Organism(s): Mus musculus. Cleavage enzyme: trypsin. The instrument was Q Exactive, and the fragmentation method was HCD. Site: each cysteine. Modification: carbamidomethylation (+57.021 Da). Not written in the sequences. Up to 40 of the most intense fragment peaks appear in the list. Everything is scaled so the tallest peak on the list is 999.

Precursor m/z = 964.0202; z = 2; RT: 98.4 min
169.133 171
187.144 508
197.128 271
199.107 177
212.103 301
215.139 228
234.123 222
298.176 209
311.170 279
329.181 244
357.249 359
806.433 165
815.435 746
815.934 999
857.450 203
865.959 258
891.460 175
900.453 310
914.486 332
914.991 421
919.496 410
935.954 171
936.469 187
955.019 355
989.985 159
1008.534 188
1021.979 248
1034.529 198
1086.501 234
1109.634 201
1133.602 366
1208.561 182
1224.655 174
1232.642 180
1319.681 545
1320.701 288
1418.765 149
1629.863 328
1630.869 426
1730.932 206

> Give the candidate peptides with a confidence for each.
VPTPNVSVVDLTCRLEK
Probability: 99%

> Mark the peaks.
815.934 y14^2 M+1, 815.435 y14^2, 187.144 internal-LT-CO, 1630.869 y14 M+1, 914.991 y16^2 M+1, 919.496 y7, 1133.602 y9, 955.019 precursor-H2O^2, 914.486 y16^2, 1629.863 y14, 212.103 internal-PN, 311.170 internal-PNV, 197.128 b2, 865.959 y15^2, 215.139 internal-LT, 298.176 b3, 857.450 y15-NH3^2, 1034.529 y8, 1008.534 b10, 199.107 internal-PT, 169.133 a2, 1418.765 y12

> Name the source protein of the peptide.
Glyceraldehyde-3-phosphate dehydrogenase (Gapdh, P16858), residues 233 to 249; number of other genes with the same peptide: 1.

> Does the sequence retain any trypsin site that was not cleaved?
n = 1; after R14.